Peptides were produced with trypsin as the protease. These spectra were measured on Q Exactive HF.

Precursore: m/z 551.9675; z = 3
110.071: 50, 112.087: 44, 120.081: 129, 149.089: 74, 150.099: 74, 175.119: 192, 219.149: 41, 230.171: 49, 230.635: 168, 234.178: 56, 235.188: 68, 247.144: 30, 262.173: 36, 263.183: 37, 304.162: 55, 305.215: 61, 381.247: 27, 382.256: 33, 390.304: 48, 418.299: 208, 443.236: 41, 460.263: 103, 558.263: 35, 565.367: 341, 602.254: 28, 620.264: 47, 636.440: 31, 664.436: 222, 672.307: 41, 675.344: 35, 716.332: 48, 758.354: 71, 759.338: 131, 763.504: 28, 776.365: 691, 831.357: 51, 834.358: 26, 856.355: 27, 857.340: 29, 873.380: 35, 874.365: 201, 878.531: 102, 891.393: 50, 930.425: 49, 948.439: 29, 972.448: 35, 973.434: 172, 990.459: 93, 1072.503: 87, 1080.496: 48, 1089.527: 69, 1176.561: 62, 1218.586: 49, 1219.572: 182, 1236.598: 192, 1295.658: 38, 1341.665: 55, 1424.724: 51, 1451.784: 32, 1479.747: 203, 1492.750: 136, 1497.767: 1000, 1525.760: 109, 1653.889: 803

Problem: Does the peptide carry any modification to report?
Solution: Yes, the following: a TMTpro tag on the N-terminus.

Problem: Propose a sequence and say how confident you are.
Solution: [+304.2071]-IFVVDSNDRER [0.99]

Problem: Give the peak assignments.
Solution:
- prec, 1653.89
- y6, 776.37
- b2, 565.37
- b3, 664.44
- b1, 418.30
- y7-NH3, 874.37
- y10, 1236.60
- y1, 175.12
- y10-NH3, 1219.57
- y8-NH3, 973.43
- y3++, 230.64
- y6-NH3, 759.34
- immonium F, 120.08
- y3, 460.26
- b5, 878.53
- y8, 990.46
- y9-NH3, 1072.50
- y6-H2O, 758.35
- y9, 1089.53
- intact tag, 305.22
- y2, 304.16
- y7, 891.39
- y10-H2O, 1218.59
- a1, 390.30
- immonium R-NH3, 112.09
- int FV-CO, 219.15
- y5-NH3, 672.31
- y3-NH3, 443.24
- y8-H2O, 972.45
- y4-NH3, 558.26
- y7-H2O, 873.38
- a3, 636.44
- int FV, 247.14
- b4, 763.50

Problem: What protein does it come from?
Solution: ADP-ribosylation factor 1 (Arf1, P84079), residues 89 to 99 (other genes whose proteins hold it: 4).

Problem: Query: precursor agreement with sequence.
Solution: Calc. m/z 551.9675, error 0.0 ppm.

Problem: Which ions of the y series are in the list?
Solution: y1, y2, y3, y6, y7, y8, y9 and y10.